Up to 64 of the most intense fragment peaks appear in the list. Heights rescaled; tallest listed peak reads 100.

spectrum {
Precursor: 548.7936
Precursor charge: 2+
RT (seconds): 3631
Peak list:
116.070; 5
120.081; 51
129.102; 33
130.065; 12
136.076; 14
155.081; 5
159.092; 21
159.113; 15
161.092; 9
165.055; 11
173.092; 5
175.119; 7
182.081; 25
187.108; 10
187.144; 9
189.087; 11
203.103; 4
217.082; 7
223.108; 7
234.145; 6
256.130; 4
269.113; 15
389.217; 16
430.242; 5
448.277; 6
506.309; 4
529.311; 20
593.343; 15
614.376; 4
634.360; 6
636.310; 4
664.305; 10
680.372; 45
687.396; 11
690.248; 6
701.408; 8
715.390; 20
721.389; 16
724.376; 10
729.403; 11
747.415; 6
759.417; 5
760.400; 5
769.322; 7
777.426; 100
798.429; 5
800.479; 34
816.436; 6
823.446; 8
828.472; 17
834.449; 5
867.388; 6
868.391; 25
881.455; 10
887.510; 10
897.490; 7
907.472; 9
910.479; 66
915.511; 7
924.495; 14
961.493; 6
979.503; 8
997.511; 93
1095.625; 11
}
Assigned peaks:
136.076 → immonium Y
159.092 → immonium W
159.113 → a2
182.081 → y1
187.108 → b2
256.130 → b3-H2O
269.113 → y2
430.242 → internal SSVR
529.311 → b5
687.396 → a6
715.390 → b6
724.376 → y5
800.479 → a7
823.446 → y6
828.472 → b7
887.510 → a8
897.490 → b8-H2O
910.479 → y7
915.511 → b8
979.503 → y8-H2O
997.511 → y8
Proposed peptide: VSSVRWISY (high)
Elemental formula: C51H77N13O14
Calculated mass: 1095.5713 Da
Bonds covered: 8 of 8
From protein: Serine/threonine-protein phosphatase 4 regulatory subunit 1 (PPP4R1, Q8TF05)
Protein positions: 794-802
Taxon: Homo sapiens
Stretches of unproven order: none

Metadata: Species of origin: Homo sapiens. HLA class I immunopeptidome of a patient-derived epithelioid mesothelioma cell line, explored to find candidate tumor antigens (cancer testis antigens, endogenous retrovirus-derived and modified peptides) for vaccines. HLA-I peptides were immunoprecipitated from one cell line and fractionated into 10 pooled RP-HPLC fractions, each analysed by LC-MS/MS. These peptides were analyzed without prior protease digestion. Instrument of acquisition: Orbitrap Fusion.